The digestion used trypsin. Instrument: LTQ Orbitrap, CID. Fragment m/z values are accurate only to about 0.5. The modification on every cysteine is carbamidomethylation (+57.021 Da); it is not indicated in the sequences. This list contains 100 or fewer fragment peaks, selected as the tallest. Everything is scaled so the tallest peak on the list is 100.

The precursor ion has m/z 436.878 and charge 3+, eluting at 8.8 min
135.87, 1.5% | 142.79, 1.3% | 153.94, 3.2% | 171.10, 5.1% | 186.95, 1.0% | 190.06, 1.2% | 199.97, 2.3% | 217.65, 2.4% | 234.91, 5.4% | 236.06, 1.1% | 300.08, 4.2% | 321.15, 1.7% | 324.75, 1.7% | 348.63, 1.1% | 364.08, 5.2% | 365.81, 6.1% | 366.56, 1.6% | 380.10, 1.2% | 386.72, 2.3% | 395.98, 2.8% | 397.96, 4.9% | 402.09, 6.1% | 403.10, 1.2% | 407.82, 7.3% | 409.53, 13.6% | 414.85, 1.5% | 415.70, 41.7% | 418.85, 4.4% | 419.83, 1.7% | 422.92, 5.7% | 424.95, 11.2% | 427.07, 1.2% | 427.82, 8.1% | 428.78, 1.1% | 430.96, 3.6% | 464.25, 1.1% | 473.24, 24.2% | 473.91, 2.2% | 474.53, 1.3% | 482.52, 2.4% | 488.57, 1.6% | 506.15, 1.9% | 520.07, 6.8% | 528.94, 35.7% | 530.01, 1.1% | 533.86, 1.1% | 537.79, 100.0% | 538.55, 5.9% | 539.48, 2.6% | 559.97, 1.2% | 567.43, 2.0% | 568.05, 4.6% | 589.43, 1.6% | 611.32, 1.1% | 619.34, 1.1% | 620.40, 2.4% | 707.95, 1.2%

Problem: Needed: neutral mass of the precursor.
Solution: 1307.612 Da, which is the difference m/z − 1.00728 multiplied by 3.

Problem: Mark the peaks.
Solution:
b3	364.08
y7 2+	422.92
y8 2+	473.24
y9-H2O 2+	528.94
y9 2+	537.79
b10 2+	568.05

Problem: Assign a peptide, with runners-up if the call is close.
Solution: SM[Oxidation]ETLNENAKR (0.99)

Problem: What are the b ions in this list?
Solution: b3 and b10.

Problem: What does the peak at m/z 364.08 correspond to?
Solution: Identity of m/z 364.08: b3 - the first 3 residues (SME), charge 1+.

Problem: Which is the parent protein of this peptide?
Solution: Glutamine synthetase type III (FXB42_03820, A0A5D0WUB8, Acetobacterium wieringae), residues 166 to 176 (other genes whose proteins hold it: 2).

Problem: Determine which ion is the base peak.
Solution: m/z 537.79 is due to y9 2+, that is, the last 9 residues (ETLNENAKR), charge 2+.